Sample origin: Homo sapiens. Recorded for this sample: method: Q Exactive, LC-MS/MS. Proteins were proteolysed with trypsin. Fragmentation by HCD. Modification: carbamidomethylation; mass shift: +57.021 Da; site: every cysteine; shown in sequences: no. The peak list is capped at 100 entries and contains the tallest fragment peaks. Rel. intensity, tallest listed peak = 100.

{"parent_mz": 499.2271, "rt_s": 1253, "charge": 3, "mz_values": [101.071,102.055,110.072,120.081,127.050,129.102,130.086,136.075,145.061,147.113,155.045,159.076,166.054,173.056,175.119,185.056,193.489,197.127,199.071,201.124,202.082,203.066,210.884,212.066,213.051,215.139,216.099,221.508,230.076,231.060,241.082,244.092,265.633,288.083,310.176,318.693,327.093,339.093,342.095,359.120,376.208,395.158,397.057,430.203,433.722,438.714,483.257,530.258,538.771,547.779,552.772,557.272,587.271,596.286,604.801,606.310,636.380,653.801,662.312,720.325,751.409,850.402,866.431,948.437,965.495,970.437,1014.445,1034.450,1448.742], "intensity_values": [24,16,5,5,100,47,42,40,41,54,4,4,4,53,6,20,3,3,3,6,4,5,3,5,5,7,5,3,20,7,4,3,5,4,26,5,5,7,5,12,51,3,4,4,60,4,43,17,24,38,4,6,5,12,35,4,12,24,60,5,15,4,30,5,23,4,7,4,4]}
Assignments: 102.055 imm. E | 129.102 y1-H2O | 130.086 y1-NH3 | 136.075 imm. Y | 145.061 a2 | 147.113 y1 | 155.045 b2-H2O | 173.056 b2 | 202.082 internal N[+0.9840]N-CO | 203.066 internal DN[+0.9840]-CO | 216.099 internal NE-CO | 230.076 internal N[+0.9840]N | 231.060 internal DN[+0.9840] | 244.092 internal NE | 288.083 b3 | 310.176 y2 | 318.693 y5++ | 359.120 internal N[+0.9840]NE | 376.208 y6++ | 433.722 y7++ | 483.257 y8++ | 538.771 y9-H2O++ | 547.779 y9++ | 596.286 y10-NH3++ | 604.801 y10++ | 636.380 y5 | 653.801 y11-NH3++ | 662.312 y11++ | 751.409 y6 | 866.431 y7 | 965.495 y8
Candidates: {"GDN[+0.9840]NEVDDRGLYK": "confident"}
Modifications: deamidation on N3; Chemical formula: C61H94N18O26; Calculated monoisotopic mass: 1494.6587 Da; Precursor mass error: +0.5 ppm; Explained intensity: 72%; Protein's organism: Homo sapiens; Order not fixed by the main ion series: G1-D2, R9-L11